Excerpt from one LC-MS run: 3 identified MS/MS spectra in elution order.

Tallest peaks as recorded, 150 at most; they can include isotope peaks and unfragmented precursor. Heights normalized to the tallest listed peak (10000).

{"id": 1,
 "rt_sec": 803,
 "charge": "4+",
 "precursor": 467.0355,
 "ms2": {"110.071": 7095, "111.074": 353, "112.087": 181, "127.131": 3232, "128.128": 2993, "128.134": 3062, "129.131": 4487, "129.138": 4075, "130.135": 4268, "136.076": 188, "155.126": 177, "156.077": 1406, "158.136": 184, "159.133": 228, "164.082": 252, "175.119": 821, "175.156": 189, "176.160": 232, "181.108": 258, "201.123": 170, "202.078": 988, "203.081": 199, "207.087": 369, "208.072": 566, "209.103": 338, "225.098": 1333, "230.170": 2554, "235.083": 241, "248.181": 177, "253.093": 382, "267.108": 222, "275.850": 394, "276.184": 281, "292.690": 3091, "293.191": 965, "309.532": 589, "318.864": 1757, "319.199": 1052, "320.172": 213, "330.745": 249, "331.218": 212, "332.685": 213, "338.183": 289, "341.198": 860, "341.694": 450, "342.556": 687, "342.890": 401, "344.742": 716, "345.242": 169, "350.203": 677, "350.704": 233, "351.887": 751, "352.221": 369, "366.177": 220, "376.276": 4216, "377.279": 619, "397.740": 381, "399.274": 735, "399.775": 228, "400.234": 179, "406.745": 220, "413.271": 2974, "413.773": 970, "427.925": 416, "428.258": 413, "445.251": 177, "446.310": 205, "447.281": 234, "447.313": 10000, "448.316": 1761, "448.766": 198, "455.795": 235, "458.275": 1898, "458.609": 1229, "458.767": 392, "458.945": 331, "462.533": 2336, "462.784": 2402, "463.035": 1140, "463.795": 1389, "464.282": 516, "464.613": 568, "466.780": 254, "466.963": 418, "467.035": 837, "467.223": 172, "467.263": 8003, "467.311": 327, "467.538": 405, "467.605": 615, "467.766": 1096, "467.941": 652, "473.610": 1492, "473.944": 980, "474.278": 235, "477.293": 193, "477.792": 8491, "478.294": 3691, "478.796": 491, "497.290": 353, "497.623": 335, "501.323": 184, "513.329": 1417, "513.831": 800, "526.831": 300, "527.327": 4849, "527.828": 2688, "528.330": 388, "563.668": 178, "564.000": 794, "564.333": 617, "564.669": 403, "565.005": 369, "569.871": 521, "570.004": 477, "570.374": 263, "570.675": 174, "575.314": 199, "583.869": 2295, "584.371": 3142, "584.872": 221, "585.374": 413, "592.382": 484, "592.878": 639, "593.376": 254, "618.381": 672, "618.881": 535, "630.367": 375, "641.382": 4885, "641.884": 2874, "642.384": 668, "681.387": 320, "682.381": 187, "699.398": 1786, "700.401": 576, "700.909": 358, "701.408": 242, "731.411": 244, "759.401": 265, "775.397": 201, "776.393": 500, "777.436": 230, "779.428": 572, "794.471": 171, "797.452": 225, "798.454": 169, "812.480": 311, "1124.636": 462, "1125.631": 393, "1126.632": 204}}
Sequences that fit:
- [TMT6plex]-TK[TMT6plex]HEVIN[Deamidated]HAK[TMT6plex] (confidence 99%)
Elemental formula: C75[13C]12H144N19[15N]3O22
Intensity explained: 72%
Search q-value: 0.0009
Labelled peaks: 447.313 y2; 477.792 b4++; 110.071 imm. H; 641.382 b7++; 527.327 b5++; 129.131 reporter ion; 130.135 reporter ion; 376.276 y1; 129.138 reporter ion; 478.294 b4++ M+1; 127.131 reporter ion; 584.371 y3; 292.690 y3++; 128.134 reporter ion; 128.128 reporter ion; 413.271 b3++; 641.884 b7++ M+1; 527.828 b5++ M+1; 230.170 whole tag; 462.784 precursor-NH3++++; 462.533 precursor-H2O++++; 583.869 b6++; 699.398 y4; 448.316 y2 M+1; 318.864 b4+++; 473.610 b8+++; 225.098 internal-N[Deamidated]H-CO; 463.035 precursor-NH3++++ M+1; 319.199 b4+++ M+1; 473.944 b8+++ M+1; 413.773 b3++ M+1; 293.191 y3++ M+1; 467.035 precursor++++; 351.887 b5+++; 344.742 b2++; 350.203 y4++; 642.384 b7++ M+2; 377.279 y1 M+1; 700.401 y4 M+1; 478.796 b4++ M+2; 341.694 y4-NH3++; 427.925 b7+++; 428.258 b7+++ M+1; 585.374 y3 M+1; 275.850 b3+++; 528.330 b5++ M+2; 253.093 internal-N[Deamidated]H; 352.221 b5+++ M+1; 497.290 b9+++; 111.074 imm. H M+1; 209.103 internal-HA; 497.623 b9+++ M+1; 681.387 y4-H2O; 812.480 y5; 276.184 b3+++ M+1; 181.108 internal-HA-CO; 701.408 y4 M+2; 474.278 b8+++ M+2; 350.704 y4++ M+1; 267.108 internal-HE; 406.745 y5++; 366.177 internal-HEV; 331.218 b1; 345.242 b2++ M+1

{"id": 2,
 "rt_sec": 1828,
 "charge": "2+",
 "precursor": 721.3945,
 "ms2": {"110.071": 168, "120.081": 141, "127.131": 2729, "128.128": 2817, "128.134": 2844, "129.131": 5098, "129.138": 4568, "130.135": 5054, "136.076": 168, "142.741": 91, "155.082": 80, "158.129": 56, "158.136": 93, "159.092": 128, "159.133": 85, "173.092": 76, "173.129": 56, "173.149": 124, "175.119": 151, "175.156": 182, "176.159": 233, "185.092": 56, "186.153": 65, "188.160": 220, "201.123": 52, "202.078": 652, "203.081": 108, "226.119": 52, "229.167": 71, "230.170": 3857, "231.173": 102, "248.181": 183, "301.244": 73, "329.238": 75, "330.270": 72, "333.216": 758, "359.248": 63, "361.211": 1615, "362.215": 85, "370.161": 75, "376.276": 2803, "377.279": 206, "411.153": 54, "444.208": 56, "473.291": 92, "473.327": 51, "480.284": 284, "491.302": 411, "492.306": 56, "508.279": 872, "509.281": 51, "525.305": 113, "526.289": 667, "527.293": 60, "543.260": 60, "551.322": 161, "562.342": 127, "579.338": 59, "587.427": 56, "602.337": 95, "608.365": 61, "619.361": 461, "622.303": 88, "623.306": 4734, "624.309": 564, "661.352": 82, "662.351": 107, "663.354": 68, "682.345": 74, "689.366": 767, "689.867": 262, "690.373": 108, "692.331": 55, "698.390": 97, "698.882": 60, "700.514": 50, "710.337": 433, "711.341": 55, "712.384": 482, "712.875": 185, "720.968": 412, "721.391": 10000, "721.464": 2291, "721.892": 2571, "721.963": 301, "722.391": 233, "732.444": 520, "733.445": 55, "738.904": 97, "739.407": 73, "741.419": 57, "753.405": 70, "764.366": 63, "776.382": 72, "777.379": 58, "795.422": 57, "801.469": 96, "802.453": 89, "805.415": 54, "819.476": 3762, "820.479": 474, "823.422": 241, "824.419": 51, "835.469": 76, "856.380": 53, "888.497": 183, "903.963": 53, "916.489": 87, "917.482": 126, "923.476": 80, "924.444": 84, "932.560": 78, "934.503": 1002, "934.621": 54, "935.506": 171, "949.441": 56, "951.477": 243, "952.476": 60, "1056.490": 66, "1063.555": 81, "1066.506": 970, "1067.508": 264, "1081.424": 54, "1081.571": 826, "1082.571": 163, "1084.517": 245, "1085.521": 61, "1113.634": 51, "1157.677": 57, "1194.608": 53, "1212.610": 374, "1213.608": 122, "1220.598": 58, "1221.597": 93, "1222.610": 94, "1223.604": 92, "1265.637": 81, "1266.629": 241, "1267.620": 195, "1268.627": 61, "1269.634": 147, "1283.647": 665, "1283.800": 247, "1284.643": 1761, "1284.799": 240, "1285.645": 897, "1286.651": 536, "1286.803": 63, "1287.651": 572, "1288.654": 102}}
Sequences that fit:
- [TMT6plex]-MFN[Deamidated]SLQDK[TMT6plex] (confidence 99%)
Elemental formula: C58[13C]8H106N12[15N]2O19S
Intensity explained: 78%
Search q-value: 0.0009
Labelled peaks: 721.391 precursor++; 129.131 reporter ion; 130.135 reporter ion; 623.306 b3; 129.138 reporter ion; 230.170 whole tag; 819.476 y5; 128.134 reporter ion; 128.128 reporter ion; 376.276 y1; 127.131 reporter ion; 721.892 precursor++ M+1; 361.211 b1; 934.503 y6; 1066.506 b7; 508.279 b2; 1081.571 y7; 333.216 a1; 624.309 b3 M+1; 732.444 y4; 712.384 precursor-H2O++; 820.479 y5 M+1; 619.361 y3; 710.337 b4; 491.302 y2; 480.284 a2; 1067.508 b7 M+1; 951.477 b6; 823.422 b5; 722.391 precursor++ M+2; 377.279 y1 M+1; 712.875 precursor-NH3++; 935.506 y6 M+1; 1082.571 y7 M+1; 120.081 imm. F; 917.482 y6-NH3; 231.173 whole tag M+1; 801.469 y5-H2O; 602.337 y3-NH3; 473.291 y2-H2O; 802.453 y5-NH3; 916.489 y6-H2O; 362.215 b1 M+1; 1063.555 y7-H2O; 682.345 a4; 359.248 y1-NH3; 952.476 b6 M+1; 795.422 a5; 444.208 internal-N[Deamidated]SLQ; 492.306 y2 M+1; 173.129 internal-SL-CO; 711.341 b4 M+1; 692.331 b4-H2O; 733.445 y4 M+1; 805.415 b5-H2O; 201.123 internal-SL; 824.419 b5 M+1; 509.281 b2 M+1

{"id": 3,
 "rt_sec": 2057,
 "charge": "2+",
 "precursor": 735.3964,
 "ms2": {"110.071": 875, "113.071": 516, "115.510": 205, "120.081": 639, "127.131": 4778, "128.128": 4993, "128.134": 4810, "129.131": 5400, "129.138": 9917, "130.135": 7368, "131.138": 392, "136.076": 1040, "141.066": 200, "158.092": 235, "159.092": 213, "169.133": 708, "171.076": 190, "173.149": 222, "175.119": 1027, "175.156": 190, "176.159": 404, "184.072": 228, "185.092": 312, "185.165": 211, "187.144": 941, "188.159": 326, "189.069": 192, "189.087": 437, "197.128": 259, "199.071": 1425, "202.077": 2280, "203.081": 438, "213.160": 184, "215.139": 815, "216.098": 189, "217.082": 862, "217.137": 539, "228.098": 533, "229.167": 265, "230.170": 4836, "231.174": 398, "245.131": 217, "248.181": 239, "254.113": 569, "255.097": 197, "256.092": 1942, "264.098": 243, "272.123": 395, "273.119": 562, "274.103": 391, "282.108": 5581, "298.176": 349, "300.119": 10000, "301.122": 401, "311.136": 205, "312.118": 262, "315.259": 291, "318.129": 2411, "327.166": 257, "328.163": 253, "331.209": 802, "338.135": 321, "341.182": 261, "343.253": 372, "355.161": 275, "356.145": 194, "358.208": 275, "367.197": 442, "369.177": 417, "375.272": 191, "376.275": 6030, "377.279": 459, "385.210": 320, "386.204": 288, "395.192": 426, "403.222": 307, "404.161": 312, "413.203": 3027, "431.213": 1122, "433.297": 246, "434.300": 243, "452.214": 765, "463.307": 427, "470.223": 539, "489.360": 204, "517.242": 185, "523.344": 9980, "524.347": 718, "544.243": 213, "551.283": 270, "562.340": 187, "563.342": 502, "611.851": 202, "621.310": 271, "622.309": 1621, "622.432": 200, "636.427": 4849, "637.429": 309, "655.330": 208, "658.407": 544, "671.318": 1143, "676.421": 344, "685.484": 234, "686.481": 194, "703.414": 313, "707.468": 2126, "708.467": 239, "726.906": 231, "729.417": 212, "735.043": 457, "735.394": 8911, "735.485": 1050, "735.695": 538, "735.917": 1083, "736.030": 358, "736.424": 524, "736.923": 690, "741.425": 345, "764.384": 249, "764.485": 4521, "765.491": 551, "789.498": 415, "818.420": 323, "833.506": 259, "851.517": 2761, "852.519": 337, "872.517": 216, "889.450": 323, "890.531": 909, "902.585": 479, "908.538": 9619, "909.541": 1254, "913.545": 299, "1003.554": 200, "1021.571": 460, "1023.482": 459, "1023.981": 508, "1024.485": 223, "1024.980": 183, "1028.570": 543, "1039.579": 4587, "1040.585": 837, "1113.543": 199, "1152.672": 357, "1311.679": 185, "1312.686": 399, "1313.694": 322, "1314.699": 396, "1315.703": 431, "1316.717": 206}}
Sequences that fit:
- DTTLMGSGAIFK[TMT6plex] (confidence 99%)
Elemental formula: C62[13C]4H109N14[15N]O20S
Intensity explained: 73%
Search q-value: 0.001
Labelled peaks: 300.119 b3-H2O; 523.344 y2; 129.138 reporter ion; 908.538 y7; 735.394 precursor++; 130.135 reporter ion; 376.275 y1; 129.131 reporter ion; 128.128 reporter ion; 636.427 y3; 230.170 whole tag; 128.134 reporter ion; 127.131 reporter ion; 1039.579 y8; 764.485 y5; 413.203 b4-H2O; 851.517 y6; 318.129 b3; 707.468 y4; 199.071 b2-H2O; 909.541 y7 M+1; 431.213 b4; 187.144 internal-TL-CO; 890.531 y7-H2O; 217.082 b2; 1040.585 y8 M+1; 215.139 internal-TL; 524.347 y2 M+1; 120.081 imm. F; 273.119 internal-GSGA; 765.491 y5 M+1; 217.137 internal-LM-CO; 1021.571 y8-H2O; 377.279 y1 M+1; 189.087 a2; 301.122 b3-H2O M+1; 231.174 whole tag M+1; 131.138 reporter ion; 1152.672 y9; 852.519 y6 M+1; 637.429 y3 M+1; 197.128 internal-TL-H2O; 833.506 y6-H2O; 708.467 y4 M+1; 245.131 internal-LM; 544.243 b5-H2O; 189.069 internal-MG; 216.098 internal-SGA

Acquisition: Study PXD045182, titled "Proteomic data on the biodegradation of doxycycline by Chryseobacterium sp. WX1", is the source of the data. The sample was sourced from Chryseobacterium sp. P567. Cells lysed in 8 M urea/1% SDS with sonication, BCA quantified, reduced, alkylated, digested; peptides TMT-labelled, pooled, fractionated by high-pH C18 UPLC; fractions analysed on Orbitrap Exploris 480. The proteins were cleaved with trypsin. The mass spectrometer used was Orbitrap Exploris 480, with HCD as the fragmentation method.